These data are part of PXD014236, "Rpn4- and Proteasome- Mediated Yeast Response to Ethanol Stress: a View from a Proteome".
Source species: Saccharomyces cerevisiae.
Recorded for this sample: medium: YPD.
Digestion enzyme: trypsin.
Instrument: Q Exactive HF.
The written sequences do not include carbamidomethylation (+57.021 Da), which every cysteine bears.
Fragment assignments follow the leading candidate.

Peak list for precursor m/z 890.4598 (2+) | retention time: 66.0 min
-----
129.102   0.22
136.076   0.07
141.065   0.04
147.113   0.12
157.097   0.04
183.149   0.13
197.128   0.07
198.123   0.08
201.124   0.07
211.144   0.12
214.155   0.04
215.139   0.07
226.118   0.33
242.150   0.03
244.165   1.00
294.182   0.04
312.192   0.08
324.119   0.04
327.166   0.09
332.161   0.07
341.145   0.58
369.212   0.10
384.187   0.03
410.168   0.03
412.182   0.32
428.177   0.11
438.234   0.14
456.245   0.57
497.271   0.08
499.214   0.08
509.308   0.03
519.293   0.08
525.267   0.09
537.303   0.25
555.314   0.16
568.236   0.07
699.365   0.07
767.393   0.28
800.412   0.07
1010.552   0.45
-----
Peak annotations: y1 +K 147.113, y2 +P 244.165, y4 +PD 456.245, y5 +V 555.314, y7 +GS 699.365, y8 +T 800.412, y10 +PI 1010.552, y1-H2O 129.102, y4-H2O 438.234, y5-H2O 537.303, b2-H2O 141.065, b6-H2O 568.236, int LP-CO 183.149, int VP 197.128, int PQ-CO 198.123, int LP 211.144, int IT 215.139, int PQ 226.118, int PIT-H2O 294.182, int PIT 312.192, int PQD 341.145, int PITG 369.212, int PQDA 412.182, int SPQD 428.177, int PQDAL 525.267
Proposed sequence: GTSPQDALPITGSVPDPK
How sure: 0.90
Chemical formula: C77H126N20O28 | Error: +0.0 ppm | Backbone bonds with an ion: 7 of 17 | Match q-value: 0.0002 | Protein match: 3-isopropylmalate dehydratase (LEU1, P07264) | Neutral mass: 1778.905 Da | Termini: one end was not made by the enzyme